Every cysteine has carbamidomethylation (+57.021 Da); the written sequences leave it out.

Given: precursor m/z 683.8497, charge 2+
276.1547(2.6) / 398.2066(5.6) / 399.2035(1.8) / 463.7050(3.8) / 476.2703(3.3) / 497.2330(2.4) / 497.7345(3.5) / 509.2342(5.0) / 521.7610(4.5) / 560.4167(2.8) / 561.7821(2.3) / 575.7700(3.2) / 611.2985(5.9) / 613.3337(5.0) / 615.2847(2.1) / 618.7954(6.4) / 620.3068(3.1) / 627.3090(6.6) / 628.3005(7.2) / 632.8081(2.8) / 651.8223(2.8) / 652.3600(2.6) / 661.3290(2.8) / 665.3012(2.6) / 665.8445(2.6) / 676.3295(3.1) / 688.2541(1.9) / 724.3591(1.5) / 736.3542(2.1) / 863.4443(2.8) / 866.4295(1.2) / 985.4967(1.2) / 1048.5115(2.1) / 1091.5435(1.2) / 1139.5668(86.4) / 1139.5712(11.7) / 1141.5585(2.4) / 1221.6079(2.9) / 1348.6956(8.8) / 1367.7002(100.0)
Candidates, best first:
1. INPGDKEHTVEK (near certain)
Modified residues: none
Formula: C58H95N17O21
Mass error: -2.9 ppm
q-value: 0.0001
Observed mass: 1365.685 Da
Order not fixed by the main ion series: K6-E7, T9-V10, E11-K12
Peak annotations:
y10 1139.5712
y11++ 627.3090
y11-NH3++ 618.7954
y5 613.3337
y9++ 521.7610
y4 476.2703
y2 276.1547
b5 497.2330
y10-NH3++ 561.7821
b7-H2O 736.3542
y6-H2O 724.3591
y8 985.4967
b10 1091.5435

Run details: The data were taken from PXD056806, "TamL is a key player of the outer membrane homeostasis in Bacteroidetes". This sample is of Flavobacterium johnsoniae origin. The digestion used trypsin. Acquired on timsTOF Pro.